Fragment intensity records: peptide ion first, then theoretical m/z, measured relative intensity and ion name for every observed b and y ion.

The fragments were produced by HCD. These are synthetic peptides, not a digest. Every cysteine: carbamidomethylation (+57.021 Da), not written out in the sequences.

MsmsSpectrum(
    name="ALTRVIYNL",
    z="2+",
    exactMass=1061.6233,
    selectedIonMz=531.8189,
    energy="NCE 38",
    msms=[(132.102, 480, "y1+"), (185.128, 240, "b2+"), (221.642, 30, "b4++"), (246.145, 320, "y2+"), (271.176, 50, "b5++"), (286.176, 50, "b3+"), (409.208, 30, "y3+"), (442.277, 760, "b4+"), (541.346, 790, "b5+"), (654.430, 1000, "b6+"), (777.462, 30, "y6+"), (817.493, 510, "b7+"), (878.509, 240, "y7+"), (931.536, 370, "b8+"), (991.594, 20, "y8+")]
)

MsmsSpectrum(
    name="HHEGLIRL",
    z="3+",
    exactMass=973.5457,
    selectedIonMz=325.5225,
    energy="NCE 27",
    msms=[(132.102, 20, "y1+"), (138.066, 140, "b2++"), (201.147, 20, "y3++"), (202.587, 160, "b3++"), (231.098, 270, "b4++"), (257.689, 20, "y4++"), (275.125, 710, "b2+"), (287.640, 10, "b5++"), (288.203, 690, "y2+"), (401.287, 1000, "y3+"), (404.168, 30, "b3+"), (422.233, 10, "b7++"), (461.189, 280, "b4+"), (514.371, 230, "y4+"), (571.393, 270, "y5+"), (574.273, 60, "b5+"), (700.435, 50, "y6+")]
)

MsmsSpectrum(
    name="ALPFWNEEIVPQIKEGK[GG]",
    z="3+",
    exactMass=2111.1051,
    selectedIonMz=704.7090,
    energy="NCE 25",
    msms=[(185.128, 120, "b2+"), (261.156, 20, "y1+"), (282.181, 10, "b3+"), (318.177, 10, "y2+"), (429.250, 20, "b4+"), (447.220, 10, "y3+"), (457.259, 1000, "y7++"), (506.793, 70, "y8++"), (575.315, 60, "y4+"), (615.329, 20, "b5+"), (688.399, 60, "y5+"), (749.399, 20, "y12++"), (816.457, 30, "y6+"), (842.439, 40, "y13++"), (913.510, 820, "y7+"), (915.973, 30, "y14++"), (964.499, 420, "y15++"), (987.457, 60, "b8+"), (1012.579, 50, "y8+"), (1100.541, 60, "b9+"), (1125.663, 10, "y9+"), (1199.609, 30, "b10+")]
)

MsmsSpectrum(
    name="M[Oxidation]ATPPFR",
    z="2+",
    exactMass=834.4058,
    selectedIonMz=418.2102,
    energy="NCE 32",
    msms=[(175.119, 330, "y1+"), (219.080, 420, "b2+"), (258.650, 170, "y4++"), (320.127, 50, "b3+"), (322.187, 50, "y2+"), (419.240, 310, "y3+"), (516.293, 1000, "y4+"), (617.341, 250, "y5+"), (688.378, 120, "y6+")]
)

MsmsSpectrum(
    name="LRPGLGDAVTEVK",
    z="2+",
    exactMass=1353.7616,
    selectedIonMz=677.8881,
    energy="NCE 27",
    msms=[(147.113, 500, "y1+"), (246.181, 833, "y2+"), (270.192, 333, "b2+"), (476.271, 167, "y4+"), (555.301, 333, "b11++"), (604.835, 167, "b12++"), (646.377, 333, "y6+"), (709.399, 333, "b7+"), (879.505, 333, "b9+"), (1085.584, 333, "y11+"), (1109.595, 1000, "b11+"), (1208.663, 333, "b12+")]
)

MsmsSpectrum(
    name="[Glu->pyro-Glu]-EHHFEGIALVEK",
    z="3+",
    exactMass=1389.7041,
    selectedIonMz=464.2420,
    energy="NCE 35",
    msms=[(147.113, 330, "y1+"), (244.658, 20, "y4++"), (249.098, 70, "b2+"), (267.116, 10, "b4++"), (276.155, 490, "y2+"), (331.638, 180, "b5++"), (360.148, 400, "b6++"), (375.224, 570, "y3+"), (386.157, 930, "b3+"), (416.690, 20, "b7++"), (452.209, 40, "b8++"), (488.308, 380, "y4+"), (533.226, 350, "b4+"), (559.345, 730, "y5+"), (662.268, 290, "b5+"), (672.429, 50, "y6+"), (719.290, 1000, "b6+"), (729.451, 100, "y7+"), (832.374, 180, "b7+"), (858.493, 20, "y8+"), (903.411, 150, "b8+"), (1016.495, 20, "b9+")]
)

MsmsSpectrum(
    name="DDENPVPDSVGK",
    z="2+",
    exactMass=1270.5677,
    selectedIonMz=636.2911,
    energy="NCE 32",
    msms=[(147.113, 10, "y1+"), (204.134, 80, "y2+"), (231.061, 310, "b2+"), (301.661, 10, "y6++"), (303.203, 40, "y3+"), (360.104, 170, "b3+"), (390.235, 120, "y4+"), (399.721, 50, "y8++"), (456.743, 20, "y9++"), (474.147, 80, "b4+"), (505.262, 30, "y5+"), (571.199, 40, "b5+"), (602.314, 1000, "y6+"), (701.383, 100, "y7+"), (798.436, 620, "y8+"), (912.479, 80, "y9+")]
)